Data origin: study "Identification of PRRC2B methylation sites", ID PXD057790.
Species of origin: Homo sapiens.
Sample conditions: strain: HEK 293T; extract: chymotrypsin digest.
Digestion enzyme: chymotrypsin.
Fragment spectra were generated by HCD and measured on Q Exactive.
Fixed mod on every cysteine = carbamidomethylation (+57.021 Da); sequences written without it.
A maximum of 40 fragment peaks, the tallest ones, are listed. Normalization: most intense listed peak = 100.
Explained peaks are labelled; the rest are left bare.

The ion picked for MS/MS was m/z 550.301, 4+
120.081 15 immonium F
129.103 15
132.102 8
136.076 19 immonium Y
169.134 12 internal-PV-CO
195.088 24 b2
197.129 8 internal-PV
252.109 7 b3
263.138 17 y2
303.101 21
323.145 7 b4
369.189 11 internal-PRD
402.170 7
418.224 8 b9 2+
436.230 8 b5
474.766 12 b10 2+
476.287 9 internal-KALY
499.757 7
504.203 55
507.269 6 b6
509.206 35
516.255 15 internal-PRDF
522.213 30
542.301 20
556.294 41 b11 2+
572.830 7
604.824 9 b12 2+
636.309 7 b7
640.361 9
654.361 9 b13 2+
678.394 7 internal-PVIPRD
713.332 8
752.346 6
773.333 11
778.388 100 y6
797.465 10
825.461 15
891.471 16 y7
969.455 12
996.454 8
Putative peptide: GHGALAEKALYPVIPRDFPF
Match confidence: confident
Modified residues: none | Monoisotopic mass: 2197.1684 Da | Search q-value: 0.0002 | Protein: Polyribonucleotide nucleotidyltransferase 1, mitochondrial (PNPT1, Q8TCS8) | Position in protein: 449-468 | Measured neutral mass: 2197.175 Da